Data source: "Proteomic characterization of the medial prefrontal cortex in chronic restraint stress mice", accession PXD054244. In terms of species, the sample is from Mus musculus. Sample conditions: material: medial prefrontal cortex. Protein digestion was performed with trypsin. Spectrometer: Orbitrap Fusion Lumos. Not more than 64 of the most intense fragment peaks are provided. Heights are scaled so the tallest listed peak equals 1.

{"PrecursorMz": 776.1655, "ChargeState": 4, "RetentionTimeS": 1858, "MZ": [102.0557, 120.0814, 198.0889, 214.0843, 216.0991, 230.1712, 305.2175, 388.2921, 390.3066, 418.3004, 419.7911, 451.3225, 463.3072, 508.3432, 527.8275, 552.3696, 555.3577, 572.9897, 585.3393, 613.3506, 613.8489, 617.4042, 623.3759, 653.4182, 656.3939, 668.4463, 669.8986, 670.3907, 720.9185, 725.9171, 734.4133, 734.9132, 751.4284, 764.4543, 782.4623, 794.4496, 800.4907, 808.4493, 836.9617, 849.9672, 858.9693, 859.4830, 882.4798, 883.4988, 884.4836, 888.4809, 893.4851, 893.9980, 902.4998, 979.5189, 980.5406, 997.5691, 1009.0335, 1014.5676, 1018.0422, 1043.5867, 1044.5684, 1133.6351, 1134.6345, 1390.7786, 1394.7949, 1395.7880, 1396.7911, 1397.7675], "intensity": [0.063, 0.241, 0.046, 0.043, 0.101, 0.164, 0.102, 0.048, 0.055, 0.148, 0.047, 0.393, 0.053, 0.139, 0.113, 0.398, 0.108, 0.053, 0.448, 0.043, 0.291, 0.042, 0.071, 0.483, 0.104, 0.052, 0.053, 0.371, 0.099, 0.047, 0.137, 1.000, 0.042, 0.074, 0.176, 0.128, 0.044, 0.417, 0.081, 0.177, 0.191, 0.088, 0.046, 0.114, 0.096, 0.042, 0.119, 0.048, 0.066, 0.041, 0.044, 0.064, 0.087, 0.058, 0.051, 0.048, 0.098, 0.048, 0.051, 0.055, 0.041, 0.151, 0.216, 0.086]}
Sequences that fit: {"(tmtpro)-TK(tmtpro)SENGLEFTSSGSANTETTK(tmtpro)": "90%"}
PTMs: a TMTpro tag on the N-terminus, a TMTpro tag on K2 and a TMTpro tag on K21
Molecular formula: C113[13C]21H220N28[15N]6O48
Monoisotopic mass: 3100.6346 Da
Matched intensity: 36%
Backbone bonds with an ion: 11 of 20
From protein: Non-selective voltage-gated ion channel VDAC1 (Vdac1, Q60932)
Residues: 46-66
Order not fixed by the main ion series: T1-K2, N5-G6, F9-N16
Marked peaks: 653.42 y3, 552.37 y2, 451.32 y1, 120.08 imm. F, 849.97 b10-NH3^2+, 782.46 y4, 734.41 b8^2+, 893.49 b11-NH3^2+, 883.50 y5, 527.83 b4^2+, 305.22 whole tag, 216.10 int GSA, 1009.03 b14-NH3^2+, 764.45 y4-H2O, 102.06 imm. E, 463.31 b3^2+, 669.90 b7^2+, 725.92 b8-NH3^2+, 419.79 b2^2+, 198.09 int GSA-H2O, 980.54 y6-NH3, 613.35 b6^2+, 979.52 y6-H2O